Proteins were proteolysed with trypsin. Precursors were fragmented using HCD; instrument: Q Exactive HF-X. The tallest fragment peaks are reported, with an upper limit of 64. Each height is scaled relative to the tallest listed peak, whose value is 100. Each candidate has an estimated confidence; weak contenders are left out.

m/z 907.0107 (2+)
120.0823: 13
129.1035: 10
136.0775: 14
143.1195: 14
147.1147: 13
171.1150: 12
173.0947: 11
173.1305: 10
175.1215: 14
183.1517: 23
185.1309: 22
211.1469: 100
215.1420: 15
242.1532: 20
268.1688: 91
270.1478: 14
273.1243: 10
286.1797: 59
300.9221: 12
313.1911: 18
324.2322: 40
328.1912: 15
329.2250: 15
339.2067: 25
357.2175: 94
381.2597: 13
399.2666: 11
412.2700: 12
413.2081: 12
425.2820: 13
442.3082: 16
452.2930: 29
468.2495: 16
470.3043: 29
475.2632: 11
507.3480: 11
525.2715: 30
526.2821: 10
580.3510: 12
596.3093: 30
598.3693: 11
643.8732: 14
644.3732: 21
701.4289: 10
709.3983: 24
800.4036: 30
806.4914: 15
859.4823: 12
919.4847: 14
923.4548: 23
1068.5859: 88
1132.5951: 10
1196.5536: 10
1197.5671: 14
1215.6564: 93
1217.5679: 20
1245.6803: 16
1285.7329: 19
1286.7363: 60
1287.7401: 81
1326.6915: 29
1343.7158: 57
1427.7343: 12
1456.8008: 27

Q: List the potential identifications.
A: ATLALQFYPVLAGSAYK
Estimated confidence: 99%
Also possible: -

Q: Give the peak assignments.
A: y1 147.11, y4 468.25, y5 525.27, y6 596.31, y7 709.40, y10 1068.59, y11 1215.66, y12 1343.72, y13 1456.80, b2 173.09, b3 286.18, b4 357.22, b5 470.30, b6 598.37, y1-18 129.10, y10-17^2+ 526.28, y12-17 1326.69, b3-18 268.17, b4-18 339.21, b5-18 452.29, b6-18 580.35, a4 329.23, a5 442.31, internal LA 185.13, internal TL 215.14, internal LQ 242.15, internal ALQ 313.19, internal TLAL 399.27, F immonium 120.08, Y immonium 136.08